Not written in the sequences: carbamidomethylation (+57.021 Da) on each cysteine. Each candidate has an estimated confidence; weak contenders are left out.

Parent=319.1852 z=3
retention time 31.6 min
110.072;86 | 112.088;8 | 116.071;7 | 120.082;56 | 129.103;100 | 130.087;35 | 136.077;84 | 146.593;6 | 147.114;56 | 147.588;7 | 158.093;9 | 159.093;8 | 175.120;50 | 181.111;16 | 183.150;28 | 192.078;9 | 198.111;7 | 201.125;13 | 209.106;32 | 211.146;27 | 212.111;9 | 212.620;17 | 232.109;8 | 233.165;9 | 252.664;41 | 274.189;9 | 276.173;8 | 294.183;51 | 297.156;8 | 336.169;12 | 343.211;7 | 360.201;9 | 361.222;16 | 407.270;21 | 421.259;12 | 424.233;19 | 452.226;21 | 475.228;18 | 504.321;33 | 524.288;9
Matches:
- DKAHPLFK, 99%
Modifications: none; Elemental formula: C45H70N12O11; Monoisotopic mass: 954.5287 Da; Error: +5.3 ppm; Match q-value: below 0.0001; Neutral mass: 954.534 Da
Fragment annotation:
ion	m/z
imm(H)	110.072
imm(F)	120.082
y1-H2O	129.103
y1-NH3	130.087
y1	147.114
int. AH-CO	181.111
int. PL-CO	183.150
int. AH	209.106
int. PL	211.146
y4^2	252.664
y2-H2O	276.173
y2	294.183
b3-H2O	297.156
y3	407.270
a4	424.233
b4	452.226
y4	504.321

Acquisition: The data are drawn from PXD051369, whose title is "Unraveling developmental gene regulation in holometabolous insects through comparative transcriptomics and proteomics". Sample: Bombyx mori. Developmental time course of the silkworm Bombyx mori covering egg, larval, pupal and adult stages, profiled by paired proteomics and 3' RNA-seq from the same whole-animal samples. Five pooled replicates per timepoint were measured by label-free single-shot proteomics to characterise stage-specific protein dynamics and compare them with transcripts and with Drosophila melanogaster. The proteins were cleaved with trypsin. Instrument: Orbitrap Exploris 480; fragmentation: HCD.